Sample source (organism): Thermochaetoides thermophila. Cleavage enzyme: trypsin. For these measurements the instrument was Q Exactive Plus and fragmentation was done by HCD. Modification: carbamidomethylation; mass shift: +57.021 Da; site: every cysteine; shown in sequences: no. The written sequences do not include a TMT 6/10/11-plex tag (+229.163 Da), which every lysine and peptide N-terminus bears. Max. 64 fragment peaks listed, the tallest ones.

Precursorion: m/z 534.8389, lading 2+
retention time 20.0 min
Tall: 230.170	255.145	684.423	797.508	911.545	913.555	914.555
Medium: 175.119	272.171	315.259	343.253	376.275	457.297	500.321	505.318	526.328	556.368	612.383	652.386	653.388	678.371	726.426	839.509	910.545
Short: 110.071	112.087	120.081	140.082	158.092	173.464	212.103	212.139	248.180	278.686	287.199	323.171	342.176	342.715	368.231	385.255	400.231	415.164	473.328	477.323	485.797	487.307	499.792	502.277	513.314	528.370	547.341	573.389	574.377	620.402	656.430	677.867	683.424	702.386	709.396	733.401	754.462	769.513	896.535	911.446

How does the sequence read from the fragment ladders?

Precursor: m/z 534.8389; charge: 2+; neutral mass: 1067.663 Da.

Series: y; read from: C-terminus; start: water plus a proton (19.018):
y1 175.119: +156.101 = R
y2 272.171: +97.052 = P
y3 385.255: +113.084 = L/I
y4 513.314: +128.059 = Q
y5 612.383: +99.069 = V
y6 726.426: +114.043 = N
From the final y ion to the full peptide (MH+): 342.24 = L/I with the terminal +229.16

b series, read from the N-terminus, beginning at a proton (1.007):
b1 343.253: +342.246 = L/I with the terminal +229.16
b2 457.297: +114.044 = N
b3 556.368: +99.071 = V
b4 684.423: +128.055 = Q
b5 797.508: +113.085 = L/I
Step from the final b ion to the whole peptide (MH+ - H2O): 253.15 = maybe P + R; order not shown

matched_peptide = INVQIPR; calculated_mass = 1067.665 Da. The steps do not tell L from I, so the letters chosen there are not shown by the ladders.

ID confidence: 99%
Ion assignments: R-NH3 immonium (112.087); y1-NH3 (158.092); y1 (175.119); intact tag (230.170); y2-NH3 (255.145); y2 (272.171); a1 (315.259); internal NVQ (342.176); b1 (343.253); y3-NH3 (368.231); y3 (385.255); b2 (457.297); y4 (513.314); precursor-NH3^2 (526.328); a3 (528.370); b3 (556.368); y5 (612.383); a4 (656.430); b4 (684.423); y6-NH3 (709.396); y6 (726.426); a5 (769.513); b5 (797.508)